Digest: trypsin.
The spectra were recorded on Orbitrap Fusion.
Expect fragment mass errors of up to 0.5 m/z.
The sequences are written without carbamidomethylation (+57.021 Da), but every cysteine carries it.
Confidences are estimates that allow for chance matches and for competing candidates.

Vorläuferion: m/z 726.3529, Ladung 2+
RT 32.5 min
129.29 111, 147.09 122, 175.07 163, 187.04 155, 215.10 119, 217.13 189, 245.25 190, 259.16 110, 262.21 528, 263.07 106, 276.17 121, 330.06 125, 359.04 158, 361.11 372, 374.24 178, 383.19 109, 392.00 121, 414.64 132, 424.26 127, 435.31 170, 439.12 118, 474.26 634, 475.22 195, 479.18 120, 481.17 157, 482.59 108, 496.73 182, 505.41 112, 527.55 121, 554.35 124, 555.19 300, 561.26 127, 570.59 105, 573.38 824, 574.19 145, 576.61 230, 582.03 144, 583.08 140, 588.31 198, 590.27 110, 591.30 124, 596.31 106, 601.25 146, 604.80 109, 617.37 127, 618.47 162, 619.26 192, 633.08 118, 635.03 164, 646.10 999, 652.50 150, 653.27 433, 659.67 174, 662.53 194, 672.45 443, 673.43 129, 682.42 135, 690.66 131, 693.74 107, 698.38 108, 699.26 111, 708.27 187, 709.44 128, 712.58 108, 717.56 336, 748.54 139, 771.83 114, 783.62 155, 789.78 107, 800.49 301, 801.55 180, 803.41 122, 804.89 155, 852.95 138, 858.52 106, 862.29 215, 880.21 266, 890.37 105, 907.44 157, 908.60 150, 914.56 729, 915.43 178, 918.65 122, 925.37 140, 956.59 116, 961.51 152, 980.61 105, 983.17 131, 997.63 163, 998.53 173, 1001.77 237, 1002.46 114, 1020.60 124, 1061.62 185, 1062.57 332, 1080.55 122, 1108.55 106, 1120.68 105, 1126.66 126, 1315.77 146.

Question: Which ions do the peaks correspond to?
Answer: y1 at 175.07, y2 at 262.21, b2 at 263.07, y3 at 361.11, y4 at 474.26, y4 M+1 at 475.22, y5 at 573.38, y5 M+1 at 574.19, y11(2+) at 653.27, y6 at 672.45, y6 M+1 at 673.43, p-18(2+) at 717.56, y7 at 800.49, y7 M+1 at 801.55, b7-17 at 862.29, y8 at 914.56, y8 M+1 at 915.43, y9 at 1061.62

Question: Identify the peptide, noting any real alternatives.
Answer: M[Oxidation]DQM[Oxidation]NQVVIVSR 99%

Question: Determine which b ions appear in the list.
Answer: b2.

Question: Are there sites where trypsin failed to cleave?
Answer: Zero missed sites.

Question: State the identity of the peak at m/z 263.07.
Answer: You are looking at b2 at m/z 263.07, which corresponds to the first 2 residues (MD), charge 1+.